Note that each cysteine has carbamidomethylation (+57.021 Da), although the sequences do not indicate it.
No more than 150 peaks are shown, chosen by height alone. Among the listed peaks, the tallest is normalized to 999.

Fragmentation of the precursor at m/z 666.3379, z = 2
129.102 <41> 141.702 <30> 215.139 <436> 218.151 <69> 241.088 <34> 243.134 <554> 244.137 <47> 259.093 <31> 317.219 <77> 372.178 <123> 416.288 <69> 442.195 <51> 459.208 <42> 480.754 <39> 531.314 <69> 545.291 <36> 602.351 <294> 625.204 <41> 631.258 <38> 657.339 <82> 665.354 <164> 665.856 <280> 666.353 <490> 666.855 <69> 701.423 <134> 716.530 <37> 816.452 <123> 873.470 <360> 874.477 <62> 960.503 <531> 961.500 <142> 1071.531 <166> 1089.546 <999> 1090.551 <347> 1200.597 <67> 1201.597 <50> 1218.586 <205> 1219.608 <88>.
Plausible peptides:
- IEESGDVADVVAK (99%)
Error: -0.3 ppm | Bond coverage: 11 of 12 | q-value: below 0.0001 | Protein: Arginine--tRNA ligase (argS, A0A0D8FYN6) | Residues: 248-260 | Neutral mass: 1330.661 Da | Specificity: one end was not made by the enzyme | Order taken from the database: A12-K13
Labelled peaks:
1089.546  y11
243.134  b2
960.503  y10
215.139  a2
873.470  y9
1090.551  y11 M+1
602.351  y6
1218.586  y12
1071.531  y11-H2O
961.500  y10 M+1
701.423  y7
816.452  y8
372.178  b3
657.339  parent-H2O^2+
317.219  y3
416.288  y4
531.314  y5
218.151  y2
874.477  y9 M+1
244.137  b2 M+1
459.208  b4
129.102  y1-H2O
480.754  y10^2+
631.258  b6
259.093  EE internal

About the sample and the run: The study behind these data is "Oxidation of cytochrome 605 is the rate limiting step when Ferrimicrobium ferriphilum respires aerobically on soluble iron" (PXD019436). The sample is from Ferrimicrobium acidiphilum DSM 19497. The protein sample was treated with trypsin for digestion. Instrument and fragmentation method: Orbitrap Fusion, HCD.